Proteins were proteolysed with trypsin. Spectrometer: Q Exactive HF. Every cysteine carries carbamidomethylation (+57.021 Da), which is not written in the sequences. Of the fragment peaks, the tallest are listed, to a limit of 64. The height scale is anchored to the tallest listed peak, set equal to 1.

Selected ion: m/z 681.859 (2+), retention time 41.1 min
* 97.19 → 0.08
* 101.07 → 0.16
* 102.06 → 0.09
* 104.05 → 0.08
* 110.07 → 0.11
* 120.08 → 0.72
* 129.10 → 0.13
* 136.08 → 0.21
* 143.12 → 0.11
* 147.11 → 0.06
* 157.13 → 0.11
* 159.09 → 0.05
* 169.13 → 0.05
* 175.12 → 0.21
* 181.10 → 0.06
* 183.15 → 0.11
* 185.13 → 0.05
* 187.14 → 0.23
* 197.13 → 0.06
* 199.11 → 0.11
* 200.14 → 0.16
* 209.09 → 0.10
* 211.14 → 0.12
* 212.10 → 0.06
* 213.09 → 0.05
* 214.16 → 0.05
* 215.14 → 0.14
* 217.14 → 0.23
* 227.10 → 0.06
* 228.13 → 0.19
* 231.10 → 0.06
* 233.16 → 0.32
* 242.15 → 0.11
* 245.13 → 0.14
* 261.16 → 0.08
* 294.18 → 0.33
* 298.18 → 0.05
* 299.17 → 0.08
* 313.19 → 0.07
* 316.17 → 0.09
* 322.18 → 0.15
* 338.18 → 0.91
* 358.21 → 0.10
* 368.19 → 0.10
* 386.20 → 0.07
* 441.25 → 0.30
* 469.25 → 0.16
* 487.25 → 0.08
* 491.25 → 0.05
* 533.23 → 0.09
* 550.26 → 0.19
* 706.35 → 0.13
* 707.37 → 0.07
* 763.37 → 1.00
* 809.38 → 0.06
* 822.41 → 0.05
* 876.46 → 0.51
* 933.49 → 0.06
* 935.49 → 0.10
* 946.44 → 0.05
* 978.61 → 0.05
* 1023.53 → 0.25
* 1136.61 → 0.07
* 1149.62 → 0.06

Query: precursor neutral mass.
(m/z − 1.00728) × 2 = 1361.703 Da.

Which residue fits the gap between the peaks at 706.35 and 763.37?
Gap 57.02: glycine (G), residue mass 57.02.

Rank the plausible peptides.
EPLFIGGVPDYR
Match confidence: near certain
Other candidates: none

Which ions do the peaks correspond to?
102.06 [a1+], 120.08 [immonium F], 136.08 [immonium Y], 169.13 [int VP-CO], 175.12 [y1+], 183.15 [int PL-CO], 197.13 [int VP], 199.11 [a2+], 209.09 [b2-H2O+], 211.14 [int PL], 213.09 [int PD], 227.10 [b2+], 228.13 [int IGG], 233.16 [int LF-CO], 261.16 [int LF], 322.18 [b3-H2O+], 338.18 [y2+], 358.21 [int PLF], 469.25 [b4-H2O+], 487.25 [b4+], 533.23 [y4-NH3+], 550.26 [y4+], 706.35 [y6+], 763.37 [y7+], 876.46 [y8+], 1023.53 [y9+], 1136.61 [y10+]